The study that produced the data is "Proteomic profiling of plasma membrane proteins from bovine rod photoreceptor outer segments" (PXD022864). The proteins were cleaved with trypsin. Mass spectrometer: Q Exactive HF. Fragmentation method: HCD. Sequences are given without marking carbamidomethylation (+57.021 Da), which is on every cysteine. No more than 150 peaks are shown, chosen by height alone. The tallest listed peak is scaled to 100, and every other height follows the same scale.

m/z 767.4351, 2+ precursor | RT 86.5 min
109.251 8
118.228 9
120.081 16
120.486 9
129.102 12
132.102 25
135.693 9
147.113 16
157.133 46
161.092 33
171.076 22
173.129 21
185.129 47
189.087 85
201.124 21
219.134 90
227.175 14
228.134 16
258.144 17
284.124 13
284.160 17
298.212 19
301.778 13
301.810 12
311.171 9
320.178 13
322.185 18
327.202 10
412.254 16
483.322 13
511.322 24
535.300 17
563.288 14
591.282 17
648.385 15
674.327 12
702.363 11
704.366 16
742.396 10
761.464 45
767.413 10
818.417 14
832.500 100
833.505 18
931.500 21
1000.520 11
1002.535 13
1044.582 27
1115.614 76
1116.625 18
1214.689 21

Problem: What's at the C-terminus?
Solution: Leucine or isoleucine, L/I.

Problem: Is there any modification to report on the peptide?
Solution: The answer is no.

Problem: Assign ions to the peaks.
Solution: y1 132.102, y2 219.134, y3 320.178, y7 702.363, b2 185.129, b3 298.212, b4 412.254, b5 511.322, b7 761.464, b8 832.500, b10 1044.582, b11 1115.614, b12 1214.689, y2-H2O 201.124, a2 157.133, internal-TS-CO 161.092, internal-TS-H2O 171.076, internal-TS 189.087, internal-LL 227.175, internal-LN 228.134, internal-APD 284.124, internal-IHA 322.185, internal-LNV 327.202, b8 isotope 833.505, b11 isotope 1116.625

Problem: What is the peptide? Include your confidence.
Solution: ALLNVIHAPDAVTSL
Confidence in the match: 99%

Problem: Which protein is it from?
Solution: BBSome complex member BBS1 (Bbs1, Q3V3N7, Mus musculus), residues 362 to 376.

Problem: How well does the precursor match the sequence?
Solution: m/z calculated: 767.4354. Resulting error: -0.4 ppm.